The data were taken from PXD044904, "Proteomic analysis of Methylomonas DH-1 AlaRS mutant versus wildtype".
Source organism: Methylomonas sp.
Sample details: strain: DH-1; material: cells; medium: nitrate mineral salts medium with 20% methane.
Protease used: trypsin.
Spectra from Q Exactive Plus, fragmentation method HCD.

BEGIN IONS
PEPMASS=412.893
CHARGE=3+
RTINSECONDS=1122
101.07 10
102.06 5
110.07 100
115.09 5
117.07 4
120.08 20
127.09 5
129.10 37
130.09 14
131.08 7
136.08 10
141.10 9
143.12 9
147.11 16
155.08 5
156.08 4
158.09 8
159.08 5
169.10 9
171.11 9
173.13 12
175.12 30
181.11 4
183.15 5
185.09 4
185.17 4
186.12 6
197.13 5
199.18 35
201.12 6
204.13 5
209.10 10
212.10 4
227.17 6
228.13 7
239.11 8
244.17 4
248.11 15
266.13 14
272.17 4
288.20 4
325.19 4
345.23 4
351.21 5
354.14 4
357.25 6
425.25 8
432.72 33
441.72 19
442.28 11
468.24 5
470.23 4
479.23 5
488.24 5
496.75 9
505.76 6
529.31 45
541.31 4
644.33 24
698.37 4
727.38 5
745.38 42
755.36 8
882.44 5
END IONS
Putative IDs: {"ILGAHTDSPGLR": "tentative, 50%", "LLGAHTDSPGLR": "tentative, 50%"}
Leucine and isoleucine cannot be told apart here.
Observed mass: 1235.657 Da
Fragment ions under the best match:
110.07 → H immonium
529.31 → y5
745.38 → y7
199.18 → a2
432.72 → y8-H2O++
175.12 → y1
644.33 → y6
441.72 → y8++
266.13 → internal GAH
442.28 → y4
209.10 → internal AH
143.12 → internal LG-CO
496.75 → y10-H2O++
171.11 → internal LG
158.09 → y1-NH3
425.25 → y4-NH3
239.11 → internal HT
505.76 → y10++
227.17 → b2
882.44 → y8
468.24 → y9-H2O++
127.09 → internal PG-CO
727.38 → y7-H2O
155.08 → internal PG
288.20 → y2
345.23 → y3
354.14 → internal HTD
181.11 → internal AH-CO
185.09 → internal SP